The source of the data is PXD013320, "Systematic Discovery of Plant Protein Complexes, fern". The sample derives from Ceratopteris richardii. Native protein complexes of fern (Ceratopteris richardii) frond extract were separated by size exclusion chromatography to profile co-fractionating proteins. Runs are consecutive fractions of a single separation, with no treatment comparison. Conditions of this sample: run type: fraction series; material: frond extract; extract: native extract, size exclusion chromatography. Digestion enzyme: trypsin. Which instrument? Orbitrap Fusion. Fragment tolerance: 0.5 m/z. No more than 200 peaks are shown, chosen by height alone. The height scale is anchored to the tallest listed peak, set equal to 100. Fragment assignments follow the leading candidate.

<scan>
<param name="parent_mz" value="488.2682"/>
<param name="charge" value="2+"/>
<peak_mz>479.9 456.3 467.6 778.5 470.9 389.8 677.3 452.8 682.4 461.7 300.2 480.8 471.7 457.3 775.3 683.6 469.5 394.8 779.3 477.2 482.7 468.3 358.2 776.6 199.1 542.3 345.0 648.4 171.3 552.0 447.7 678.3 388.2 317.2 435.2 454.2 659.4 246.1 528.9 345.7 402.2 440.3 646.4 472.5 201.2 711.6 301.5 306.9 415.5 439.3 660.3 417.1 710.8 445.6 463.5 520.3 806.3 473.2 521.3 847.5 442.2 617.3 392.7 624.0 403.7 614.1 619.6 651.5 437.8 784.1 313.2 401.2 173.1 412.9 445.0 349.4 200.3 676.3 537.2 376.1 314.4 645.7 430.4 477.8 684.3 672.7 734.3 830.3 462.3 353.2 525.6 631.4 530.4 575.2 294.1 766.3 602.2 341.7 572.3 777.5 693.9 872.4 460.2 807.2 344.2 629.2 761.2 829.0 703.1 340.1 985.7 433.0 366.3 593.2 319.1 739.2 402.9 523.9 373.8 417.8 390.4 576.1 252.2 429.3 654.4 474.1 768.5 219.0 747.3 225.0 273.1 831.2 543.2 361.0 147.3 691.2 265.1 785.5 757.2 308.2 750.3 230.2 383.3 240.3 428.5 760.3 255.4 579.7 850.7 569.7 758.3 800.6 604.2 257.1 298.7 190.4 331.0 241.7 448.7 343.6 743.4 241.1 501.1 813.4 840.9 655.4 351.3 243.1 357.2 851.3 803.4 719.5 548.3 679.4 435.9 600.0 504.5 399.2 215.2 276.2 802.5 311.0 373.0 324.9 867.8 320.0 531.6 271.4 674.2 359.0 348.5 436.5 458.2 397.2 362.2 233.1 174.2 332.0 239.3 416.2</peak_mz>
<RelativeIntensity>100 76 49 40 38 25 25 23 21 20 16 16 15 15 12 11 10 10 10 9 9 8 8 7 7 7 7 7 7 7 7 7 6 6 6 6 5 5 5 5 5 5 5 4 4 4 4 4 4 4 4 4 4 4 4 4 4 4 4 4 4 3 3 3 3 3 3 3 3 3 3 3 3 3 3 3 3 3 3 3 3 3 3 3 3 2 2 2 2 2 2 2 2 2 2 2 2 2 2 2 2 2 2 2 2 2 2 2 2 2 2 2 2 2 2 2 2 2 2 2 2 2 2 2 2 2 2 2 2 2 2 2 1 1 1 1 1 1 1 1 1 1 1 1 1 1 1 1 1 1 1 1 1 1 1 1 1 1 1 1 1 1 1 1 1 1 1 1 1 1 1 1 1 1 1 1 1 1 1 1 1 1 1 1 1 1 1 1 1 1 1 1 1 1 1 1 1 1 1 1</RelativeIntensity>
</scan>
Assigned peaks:
a2: 173.1
b2: 201.2
y2: 294.1
b3: 300.2
b4-NH3: 439.3
b4: 456.3
b4 M+1: 457.3
y4: 520.3
y5: 676.3
b6: 682.4
b6 M+1: 683.6
y6: 775.3
Best candidate: SIVRPEM[Oxidation]K
Confidence: 95%
Mods: oxidation on M7
Calculated mass: 974.5219 Da
Precursor mass error: -0.1 ppm
Bond coverage: 4 of 7
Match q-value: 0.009
Protein match: Glycine cleavage system P protein (KP509_33G048300, A0A8T2QQG9)
Position in protein: 107-114
Measured neutral mass: 974.522 Da